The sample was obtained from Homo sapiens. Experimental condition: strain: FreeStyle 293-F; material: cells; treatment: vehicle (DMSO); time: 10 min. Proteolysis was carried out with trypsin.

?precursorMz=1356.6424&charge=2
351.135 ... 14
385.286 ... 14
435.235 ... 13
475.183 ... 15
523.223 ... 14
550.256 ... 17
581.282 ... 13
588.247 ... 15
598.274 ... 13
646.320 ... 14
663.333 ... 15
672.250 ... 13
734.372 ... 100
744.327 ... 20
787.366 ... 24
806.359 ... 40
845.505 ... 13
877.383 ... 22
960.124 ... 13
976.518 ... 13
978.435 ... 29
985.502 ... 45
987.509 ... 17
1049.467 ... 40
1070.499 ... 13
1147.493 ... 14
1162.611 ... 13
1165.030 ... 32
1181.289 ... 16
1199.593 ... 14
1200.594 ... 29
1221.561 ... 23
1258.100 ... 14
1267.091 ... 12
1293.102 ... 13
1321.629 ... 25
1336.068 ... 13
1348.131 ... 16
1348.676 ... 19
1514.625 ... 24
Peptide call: [+57.0215]-TIYDIAWC[+57.0215]QLTGALATAC[+57.0215]GDDAIR
Estimated probability: 0.40
Runners-up: another sequence or form, probability 0.60
Precursor neutral mass: 2711.270 Da
Marked peaks: 550.256 b4, 646.320 y6, 663.333 b5, 734.372 b6, 806.359 y7, 877.383 y8, 978.435 y9, 1049.467 y10, 1321.629 b10, 1348.131 precursor-NH3++